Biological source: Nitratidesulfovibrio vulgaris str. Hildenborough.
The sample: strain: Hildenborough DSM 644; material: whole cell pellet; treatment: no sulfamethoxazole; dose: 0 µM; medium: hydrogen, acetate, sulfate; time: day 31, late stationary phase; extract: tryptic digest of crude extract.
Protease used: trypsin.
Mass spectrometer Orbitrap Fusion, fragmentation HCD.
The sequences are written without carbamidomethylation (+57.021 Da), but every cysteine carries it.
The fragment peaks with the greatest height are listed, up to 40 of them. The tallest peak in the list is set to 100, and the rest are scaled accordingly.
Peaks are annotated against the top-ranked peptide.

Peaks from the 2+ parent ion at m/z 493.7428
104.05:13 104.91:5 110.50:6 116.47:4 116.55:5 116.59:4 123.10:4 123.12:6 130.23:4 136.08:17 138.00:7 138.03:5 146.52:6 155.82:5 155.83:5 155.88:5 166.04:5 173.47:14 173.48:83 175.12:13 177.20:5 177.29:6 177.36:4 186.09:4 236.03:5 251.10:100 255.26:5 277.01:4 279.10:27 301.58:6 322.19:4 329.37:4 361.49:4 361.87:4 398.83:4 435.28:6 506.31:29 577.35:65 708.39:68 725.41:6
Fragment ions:
mz,ion
175.12,y1
322.19,y2
435.28,y3
506.31,y4
577.35,y5
708.39,y6
279.10,b2
251.10,a2
104.05,Imm-M
136.08,Imm-Y
Proposed sequence: DYMAALFR
Estimated probability: 99%
Runners-up: none
Mods: none
Elemental formula: C45H67N11O12S
Calculated mass: 985.4691 Da
Error: +1.9 ppm
Intensity explained: 59%
Bonds covered: 6 of 7
Species: Nitratidesulfovibrio vulgaris
Observed mass: 985.471 Da
Stretches of unproven order: D1-Y2